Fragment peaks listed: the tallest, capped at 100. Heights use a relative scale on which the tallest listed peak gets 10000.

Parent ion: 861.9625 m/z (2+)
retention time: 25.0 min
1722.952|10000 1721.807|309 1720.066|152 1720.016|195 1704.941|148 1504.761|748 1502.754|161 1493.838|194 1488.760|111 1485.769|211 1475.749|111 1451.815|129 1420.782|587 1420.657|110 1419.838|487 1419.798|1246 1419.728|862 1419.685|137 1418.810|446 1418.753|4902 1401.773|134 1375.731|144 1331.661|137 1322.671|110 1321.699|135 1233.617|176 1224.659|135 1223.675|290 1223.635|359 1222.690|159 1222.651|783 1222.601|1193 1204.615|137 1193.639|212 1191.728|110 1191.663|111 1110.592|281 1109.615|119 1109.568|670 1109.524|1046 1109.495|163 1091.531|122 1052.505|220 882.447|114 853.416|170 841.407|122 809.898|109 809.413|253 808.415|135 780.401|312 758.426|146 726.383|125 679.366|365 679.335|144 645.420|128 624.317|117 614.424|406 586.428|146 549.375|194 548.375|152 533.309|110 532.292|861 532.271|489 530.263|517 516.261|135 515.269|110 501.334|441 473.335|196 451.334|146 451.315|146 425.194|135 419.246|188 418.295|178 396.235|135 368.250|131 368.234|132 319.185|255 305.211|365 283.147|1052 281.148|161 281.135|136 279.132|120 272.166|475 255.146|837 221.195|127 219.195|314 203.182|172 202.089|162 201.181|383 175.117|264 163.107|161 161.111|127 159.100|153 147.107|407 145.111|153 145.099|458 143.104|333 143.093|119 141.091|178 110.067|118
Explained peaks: [(175.117, "y1"), (272.166, "y2"), (532.292, "y4"), (679.366, "y5"), (780.401, "y6"), (1052.505, "y9"), (1109.524, "y10"), (1222.601, "y11"), (1321.699, "y12"), (501.334, "b2"), (614.424, "b3"), (1191.663, "b9"), (255.146, "y2-NH3"), (515.269, "y4-NH3"), (1091.531, "y10-H2O"), (1204.615, "y11-H2O"), (473.335, "a2"), (586.428, "a3"), (1722.952, "precursor"), (305.211, "tag ion")]
Top hit: [iTRAQ8plex]-PVLGGNTTFPYPR
Est. probability: 99%
Molecular formula: C73[13C]7H123N20[15N]O21 | Theoretical neutral mass: 1721.9408 Da | Error: -17.6 ppm | Observed mass: 1721.910 Da | Residues the ladder does not order: G5-T7, P10-Y11

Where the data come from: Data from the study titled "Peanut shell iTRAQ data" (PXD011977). Biological source: Arachis hypogaea. Conditions of this sample: run type: fraction series; material: shell; extract: high-pH reversed-phase peptide fraction; itraq channels: mixed treatment conditions. Digestion: trypsin. Data were collected on TripleTOF 5600.